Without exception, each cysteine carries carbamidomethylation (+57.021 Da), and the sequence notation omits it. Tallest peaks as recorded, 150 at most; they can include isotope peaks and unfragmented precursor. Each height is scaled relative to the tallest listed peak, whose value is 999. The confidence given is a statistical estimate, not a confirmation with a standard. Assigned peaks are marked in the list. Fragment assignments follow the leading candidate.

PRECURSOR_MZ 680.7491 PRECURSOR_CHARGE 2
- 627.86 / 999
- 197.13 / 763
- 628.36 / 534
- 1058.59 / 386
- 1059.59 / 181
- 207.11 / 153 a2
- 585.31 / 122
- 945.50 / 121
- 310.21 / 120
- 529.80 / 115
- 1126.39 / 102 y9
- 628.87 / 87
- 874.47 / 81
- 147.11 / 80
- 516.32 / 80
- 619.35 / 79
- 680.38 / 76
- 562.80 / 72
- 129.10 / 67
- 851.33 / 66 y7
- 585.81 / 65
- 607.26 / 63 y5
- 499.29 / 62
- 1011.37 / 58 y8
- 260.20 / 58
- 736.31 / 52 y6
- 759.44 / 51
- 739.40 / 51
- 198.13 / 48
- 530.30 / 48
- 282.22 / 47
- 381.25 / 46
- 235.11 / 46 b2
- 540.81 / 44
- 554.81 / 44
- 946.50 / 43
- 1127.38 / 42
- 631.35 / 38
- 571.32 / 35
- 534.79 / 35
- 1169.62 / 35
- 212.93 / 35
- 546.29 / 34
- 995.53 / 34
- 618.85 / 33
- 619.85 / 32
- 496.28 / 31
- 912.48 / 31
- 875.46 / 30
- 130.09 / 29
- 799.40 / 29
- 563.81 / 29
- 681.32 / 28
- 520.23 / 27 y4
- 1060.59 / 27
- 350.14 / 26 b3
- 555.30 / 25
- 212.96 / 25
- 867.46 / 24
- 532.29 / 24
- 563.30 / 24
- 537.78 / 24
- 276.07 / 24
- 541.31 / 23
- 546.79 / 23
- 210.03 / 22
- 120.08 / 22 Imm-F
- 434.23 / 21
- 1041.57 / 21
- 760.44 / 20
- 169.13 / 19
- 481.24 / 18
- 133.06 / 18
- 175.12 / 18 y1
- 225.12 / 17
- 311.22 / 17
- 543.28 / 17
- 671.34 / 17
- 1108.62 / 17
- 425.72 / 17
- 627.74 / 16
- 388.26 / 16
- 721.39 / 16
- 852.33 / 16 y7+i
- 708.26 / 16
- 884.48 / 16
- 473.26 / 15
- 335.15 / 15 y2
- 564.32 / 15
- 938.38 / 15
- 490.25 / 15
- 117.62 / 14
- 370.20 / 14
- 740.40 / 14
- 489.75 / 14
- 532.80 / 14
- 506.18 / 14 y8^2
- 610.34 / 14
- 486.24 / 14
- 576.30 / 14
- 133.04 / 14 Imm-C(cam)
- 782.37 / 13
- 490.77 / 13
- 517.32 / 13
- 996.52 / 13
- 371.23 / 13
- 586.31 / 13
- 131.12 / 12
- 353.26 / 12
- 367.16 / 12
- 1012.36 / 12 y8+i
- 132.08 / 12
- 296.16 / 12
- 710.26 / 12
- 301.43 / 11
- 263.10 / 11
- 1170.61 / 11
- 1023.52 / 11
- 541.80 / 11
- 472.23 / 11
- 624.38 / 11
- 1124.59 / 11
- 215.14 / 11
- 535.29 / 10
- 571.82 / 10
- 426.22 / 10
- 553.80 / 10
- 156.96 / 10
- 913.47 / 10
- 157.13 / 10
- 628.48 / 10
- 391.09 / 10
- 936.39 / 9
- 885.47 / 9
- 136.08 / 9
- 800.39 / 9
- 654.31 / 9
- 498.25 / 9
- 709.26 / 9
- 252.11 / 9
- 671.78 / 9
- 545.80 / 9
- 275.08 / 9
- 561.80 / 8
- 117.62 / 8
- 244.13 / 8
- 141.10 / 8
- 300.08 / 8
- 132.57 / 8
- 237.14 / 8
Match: SFDCDESGQCR, probability 90%
PTMs: only the fixed ones
Elemental formula: C51H77N17O23S2
Calculated monoisotopic mass: 1359.4820 Da
Error: +1.2 ppm
Matched intensity: 10%
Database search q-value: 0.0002
Protein: Laminin subunit alpha-2 isoform X1 (lama2, A0AC58I1T2)
Position in protein: 1047-1057
Species: Danio rerio
Measured neutral mass: 1359.484 Da
Order not fixed by the main ion series: S1-F2, G8-Q9

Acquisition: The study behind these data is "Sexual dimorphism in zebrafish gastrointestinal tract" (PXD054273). Species sampled: Danio rerio. The sample: material: gastrointestinal tract. The enzyme used for digestion was trypsin. The mass spectrometer used was Q Exactive HF, with HCD as the fragmentation method.